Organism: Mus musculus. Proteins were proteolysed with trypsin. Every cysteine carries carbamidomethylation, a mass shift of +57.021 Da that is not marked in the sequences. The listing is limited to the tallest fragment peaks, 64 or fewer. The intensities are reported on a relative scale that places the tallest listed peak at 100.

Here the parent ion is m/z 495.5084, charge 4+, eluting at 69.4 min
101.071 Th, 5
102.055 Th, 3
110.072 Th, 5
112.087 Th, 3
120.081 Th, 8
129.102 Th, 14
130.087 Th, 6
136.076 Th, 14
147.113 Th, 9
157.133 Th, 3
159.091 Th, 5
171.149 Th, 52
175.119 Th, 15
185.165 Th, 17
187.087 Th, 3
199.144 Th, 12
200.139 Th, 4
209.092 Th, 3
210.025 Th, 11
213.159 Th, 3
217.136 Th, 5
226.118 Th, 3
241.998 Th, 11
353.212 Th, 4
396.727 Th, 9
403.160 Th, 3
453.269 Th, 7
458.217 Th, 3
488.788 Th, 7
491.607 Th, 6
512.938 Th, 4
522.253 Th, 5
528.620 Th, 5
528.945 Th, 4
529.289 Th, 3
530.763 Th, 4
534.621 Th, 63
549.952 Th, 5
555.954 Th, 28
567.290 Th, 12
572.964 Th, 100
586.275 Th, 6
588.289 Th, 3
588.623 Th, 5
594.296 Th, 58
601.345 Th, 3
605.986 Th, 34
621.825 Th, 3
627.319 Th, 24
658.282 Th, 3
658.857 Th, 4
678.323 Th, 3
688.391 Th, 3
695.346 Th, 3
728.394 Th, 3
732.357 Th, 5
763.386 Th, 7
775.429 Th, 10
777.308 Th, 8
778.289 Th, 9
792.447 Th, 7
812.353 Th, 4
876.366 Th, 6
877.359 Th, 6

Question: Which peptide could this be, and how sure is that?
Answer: VVDEREQM[+15.9949]AISGGFIRR
Estimated confidence: almost certain
Could also be: none in contention

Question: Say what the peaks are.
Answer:
| m/z | ion |
|---|---|
| 101.071 | immonium Q |
| 102.055 | immonium E |
| 112.087 | immonium R-NH3 |
| 120.081 | immonium F |
| 171.149 | a2 |
| 175.119 | y1 |
| 199.144 | b2 |
| 353.212 | y6(2+) |
| 396.727 | y7(2+) |
| 453.269 | y8(2+) |
| 488.788 | y9(2+) |
| 512.938 | y13(3+) |
| 555.954 | y14(3+) |
| 627.319 | y16(3+) |
| 688.391 | y6-NH3 |
| 792.447 | y7 |